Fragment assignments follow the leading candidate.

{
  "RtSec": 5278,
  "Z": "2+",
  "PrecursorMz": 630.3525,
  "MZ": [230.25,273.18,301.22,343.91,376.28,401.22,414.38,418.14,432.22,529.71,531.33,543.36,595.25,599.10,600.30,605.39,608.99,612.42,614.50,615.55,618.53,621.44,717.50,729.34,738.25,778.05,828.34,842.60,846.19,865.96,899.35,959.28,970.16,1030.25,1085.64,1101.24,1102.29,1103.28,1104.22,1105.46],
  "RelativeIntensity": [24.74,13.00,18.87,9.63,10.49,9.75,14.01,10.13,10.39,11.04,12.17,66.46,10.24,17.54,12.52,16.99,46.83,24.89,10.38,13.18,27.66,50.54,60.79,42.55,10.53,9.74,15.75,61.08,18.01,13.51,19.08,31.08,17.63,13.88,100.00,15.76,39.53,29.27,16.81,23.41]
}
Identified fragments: 273.18 is a1 or y2-NH3 | 301.22 is b1 | 401.22 is y4-NH3 | 414.38 is b2 | 418.14 is y4 | 531.33 is y5 | 543.36 is b3 | 621.44 is p-H2O(2+) | 717.50 is y6 | 729.34 is b4 | 828.34 is y7-H2O | 842.60 is b5 | 846.19 is y7 | 899.35 is b6 | 959.28 is y8 | 1085.64 is b8
Assignment: (tmt)-ALEWLGADR
Est. probability: 99%
Precursor error: +2.5 ppm | Share of listed intensity explained: 55% | Bonds covered: 7 of 8 | Source protein: Serine/threonine-protein kinase mTOR (MTOR, P42345) | Organism: Homo sapiens | Measured neutral mass: 1258.690 Da | Stretches of unproven order: A7-D8

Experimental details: Source species: Homo sapiens. The sample: run type: fraction series; material: hiPSC-derived pancreatic endocrine cells and adult pancreatic islets (mixed in TMT pool); extract: basic pH reversed-phase peptide fraction. Digestion enzyme: trypsin. Instrument: Orbitrap Fusion, CID. Fragments were measured at unit resolution, so match them within 0.5 m/z.